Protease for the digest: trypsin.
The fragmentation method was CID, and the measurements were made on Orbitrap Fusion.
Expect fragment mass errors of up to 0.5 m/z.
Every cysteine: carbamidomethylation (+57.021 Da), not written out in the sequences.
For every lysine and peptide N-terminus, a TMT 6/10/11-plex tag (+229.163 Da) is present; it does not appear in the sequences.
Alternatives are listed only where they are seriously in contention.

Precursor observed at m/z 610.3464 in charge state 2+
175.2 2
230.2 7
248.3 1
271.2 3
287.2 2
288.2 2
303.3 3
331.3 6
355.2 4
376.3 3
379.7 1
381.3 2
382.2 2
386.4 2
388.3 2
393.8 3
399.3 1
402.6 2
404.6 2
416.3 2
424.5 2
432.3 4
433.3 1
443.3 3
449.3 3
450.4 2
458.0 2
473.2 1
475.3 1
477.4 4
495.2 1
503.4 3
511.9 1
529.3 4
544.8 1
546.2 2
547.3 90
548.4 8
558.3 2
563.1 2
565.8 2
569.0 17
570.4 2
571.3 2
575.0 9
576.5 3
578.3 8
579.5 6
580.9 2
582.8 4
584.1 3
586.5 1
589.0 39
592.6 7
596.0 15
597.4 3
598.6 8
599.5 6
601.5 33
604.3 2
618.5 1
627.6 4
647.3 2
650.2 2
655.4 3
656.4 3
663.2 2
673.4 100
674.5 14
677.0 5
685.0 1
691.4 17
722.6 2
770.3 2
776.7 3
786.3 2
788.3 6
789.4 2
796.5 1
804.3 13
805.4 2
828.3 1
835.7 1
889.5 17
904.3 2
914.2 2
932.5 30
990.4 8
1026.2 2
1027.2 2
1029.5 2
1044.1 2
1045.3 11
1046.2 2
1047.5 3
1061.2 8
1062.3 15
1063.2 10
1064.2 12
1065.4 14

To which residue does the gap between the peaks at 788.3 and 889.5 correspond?
A residue mass of 101.0, that of threonine (T), matches the observed gap of 101.2.

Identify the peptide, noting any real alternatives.
1) TTDGSLQIR: 0.99

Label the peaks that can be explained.
175.2 y1 | 271.2 y2-NH3 | 303.3 a1 | 331.3 b1 | 416.3 y3 | 432.3 b2 | 433.3 b2 iso1 | 547.3 b3 | 548.4 b3 iso1 | 601.5 prec-H2O^2 | 604.3 b4 | 655.4 y6-H2O | 673.4 y6 | 674.5 y6 iso1 | 691.4 b5 | 770.3 y7-H2O | 786.3 b6-H2O | 788.3 y7 | 789.4 y7 iso1 | 804.3 b6 | 805.4 b6 iso1 | 889.5 y8 | 932.5 b7

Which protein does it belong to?
Fragile X messenger ribonucleoprotein 1 (FMR1, Q06787), residues 573 to 581.